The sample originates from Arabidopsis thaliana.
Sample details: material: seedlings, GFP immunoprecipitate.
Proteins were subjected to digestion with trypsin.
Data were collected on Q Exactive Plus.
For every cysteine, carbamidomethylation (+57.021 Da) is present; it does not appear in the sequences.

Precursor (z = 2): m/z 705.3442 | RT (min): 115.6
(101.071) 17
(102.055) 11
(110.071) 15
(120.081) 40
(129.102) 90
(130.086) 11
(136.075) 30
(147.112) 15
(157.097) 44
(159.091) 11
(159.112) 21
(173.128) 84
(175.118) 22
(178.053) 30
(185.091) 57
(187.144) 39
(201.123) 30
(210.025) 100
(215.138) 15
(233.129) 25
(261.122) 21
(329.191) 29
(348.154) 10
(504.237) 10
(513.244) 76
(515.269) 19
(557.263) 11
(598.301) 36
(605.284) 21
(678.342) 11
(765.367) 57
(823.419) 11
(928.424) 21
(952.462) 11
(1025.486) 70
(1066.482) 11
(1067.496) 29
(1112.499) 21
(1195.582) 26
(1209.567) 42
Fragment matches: imm. Y 136.075 | PS-CO internal 157.097 | imm. W 159.091 | a(2) 173.128 | y(1) 175.118 | PS internal 185.091 | b(2) 201.123 | PY-CO internal 233.129 | PY internal 261.122 | y(3) 329.191 | SPY internal 348.154 | y(8)-H2O++ 504.237 | y(8)++ 513.244 | y(4) 515.269 | y(10)++ 605.284 | y(5) 678.342 | y(6) 765.367 | y(7) 928.424 | y(8) 1025.486 | y(9) 1112.499 | y(10) 1209.567
Match: SIPSPYSYWPGR
Match confidence: very high, 99%
Modifications: none; Elemental formula: C67H92N16O18; Mass error: -2.6 ppm; Precursor neutral mass: 1408.674 Da; Residues the ladder does not order: S1-I2, P10-G11